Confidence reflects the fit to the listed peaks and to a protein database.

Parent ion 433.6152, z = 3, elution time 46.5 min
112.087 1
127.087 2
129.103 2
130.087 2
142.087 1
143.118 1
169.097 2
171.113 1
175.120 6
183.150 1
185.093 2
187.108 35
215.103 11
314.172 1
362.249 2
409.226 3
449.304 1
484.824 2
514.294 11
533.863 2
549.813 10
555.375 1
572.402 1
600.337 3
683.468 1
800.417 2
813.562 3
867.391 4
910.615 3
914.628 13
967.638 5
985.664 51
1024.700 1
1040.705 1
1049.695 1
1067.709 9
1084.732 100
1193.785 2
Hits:
1. DVVATLKKIRR	very high
Mods: none
Mass error: +3.4 ppm
Cleavages seen: 5 of 10
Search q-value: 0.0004
Source protein: Hepatoma-derived growth factor-related protein 2 (HDGFL2, Q7Z4V5)
Location: 518-528
Fragment ions: R-NH3 immonium at 112.087; int(VA-CO) at 143.118; int(VA) at 171.113; y1 at 175.120; a2 at 187.108; b2 at 215.103; b3 at 314.172; y9^3+ at 362.249; y7-NH3^2+ at 449.304; y8-NH3^2+ at 484.824; y9-H2O^2+ at 533.863; y4-NH3 at 555.375; y4 at 572.402; y5-NH3 at 683.468; y7 at 914.628; y8 at 985.664; y9-NH3 at 1067.709; y9 at 1084.732

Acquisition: The sample is from Homo sapiens. Peptides analyzed as is, no protease digest. These spectra were measured on orbitrap.